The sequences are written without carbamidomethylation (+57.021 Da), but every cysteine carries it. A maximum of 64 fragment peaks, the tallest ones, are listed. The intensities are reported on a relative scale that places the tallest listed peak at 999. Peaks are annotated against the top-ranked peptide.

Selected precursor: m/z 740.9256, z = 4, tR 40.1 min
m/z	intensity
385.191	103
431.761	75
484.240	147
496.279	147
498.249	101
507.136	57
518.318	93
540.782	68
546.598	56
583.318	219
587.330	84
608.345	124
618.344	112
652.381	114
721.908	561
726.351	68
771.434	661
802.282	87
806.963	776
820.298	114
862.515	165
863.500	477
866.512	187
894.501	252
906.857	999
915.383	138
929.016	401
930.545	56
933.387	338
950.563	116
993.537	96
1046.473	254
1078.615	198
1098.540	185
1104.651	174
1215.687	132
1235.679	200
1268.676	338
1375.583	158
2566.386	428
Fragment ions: 906.86 is y25(3+), 806.96 is y15(2+), 771.43 is y14(2+), 721.91 is y13(2+), 863.50 is y16(2+), 929.02 is y17(2+), 894.50 is b8, 1235.68 is b11, 1078.62 is y9, 866.51 is a8, 1104.65 is b10, 496.28 is b9(2+), 1215.69 is y10, 608.35 is y10(2+), 950.56 is y8, 652.38 is internal PTRPSI, 618.34 is b11(2+), 587.33 is y5
Sequence: LEPTRPSIPIMLAVGAVHQHLIQNGLR [highly likely]
PTMs: none
Monoisotopic mass: 2959.6542 Da
Precursor error: +6.4 ppm
Bond coverage: 12 of 26
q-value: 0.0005
Neutral mass: 2959.673 Da

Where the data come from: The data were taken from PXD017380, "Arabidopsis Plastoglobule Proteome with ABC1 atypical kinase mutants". Sample: Arabidopsis thaliana. Experimental condition: strain: Col-0; time: 2.5 weeks growth; medium: soil, 16 hour photoperiod. Peptides were produced with trypsin as the protease. Instrument | Q Exactive.